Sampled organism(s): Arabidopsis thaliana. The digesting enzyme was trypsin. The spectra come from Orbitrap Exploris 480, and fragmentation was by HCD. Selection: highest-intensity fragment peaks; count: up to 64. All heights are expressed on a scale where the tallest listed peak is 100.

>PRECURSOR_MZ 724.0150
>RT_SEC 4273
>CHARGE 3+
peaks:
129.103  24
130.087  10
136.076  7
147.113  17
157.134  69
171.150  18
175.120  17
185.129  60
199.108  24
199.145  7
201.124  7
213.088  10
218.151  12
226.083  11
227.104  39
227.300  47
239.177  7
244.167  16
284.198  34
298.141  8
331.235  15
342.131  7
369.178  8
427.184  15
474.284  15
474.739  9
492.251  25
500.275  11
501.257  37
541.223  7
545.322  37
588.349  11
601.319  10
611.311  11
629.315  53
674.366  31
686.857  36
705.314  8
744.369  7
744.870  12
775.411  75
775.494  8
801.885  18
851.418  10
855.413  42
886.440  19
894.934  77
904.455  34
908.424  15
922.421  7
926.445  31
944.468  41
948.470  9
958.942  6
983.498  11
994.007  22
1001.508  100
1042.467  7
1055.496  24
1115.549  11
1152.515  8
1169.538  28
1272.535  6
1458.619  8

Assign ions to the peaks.
175.120 = y1 | 474.284 = y3 | 545.322 = y4 | 674.366 = y5 | 775.411 = y6 | 904.455 = y7 | 1001.508 = y8 | 501.257 = y8++ | 1115.549 = y9 | 500.275 = b4 | 629.315 = b5 | 855.413 = b7 | 926.445 = b8 | 1055.496 = b9 | 1169.538 = b10 | 886.440 = y7-H2O | 983.498 = y8-H2O | 492.251 = y8-H2O++ | 369.178 = b3-H2O | 611.311 = b5-H2O | 1152.515 = b10-NH3 | 601.319 = a5 | 199.108 = EP-CO internal | 227.104 = EP internal | 298.141 = PEA internal | 427.184 = EPEA internal | 541.223 = PEAEN internal

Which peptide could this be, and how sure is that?
KEEIEPEAENPETEAWLR
Probability correct: 99%

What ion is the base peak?
m/z 1001.508, ion y8, the last 8 residues (PETEAWLR), charge 1+.

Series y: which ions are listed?
y1, y3, y4, y5, y6, y7, y8 and y9.

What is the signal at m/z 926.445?
m/z: 926.445 | Ion: b8 | Description: the first 8 residues (KEEIEPEA), charge 1+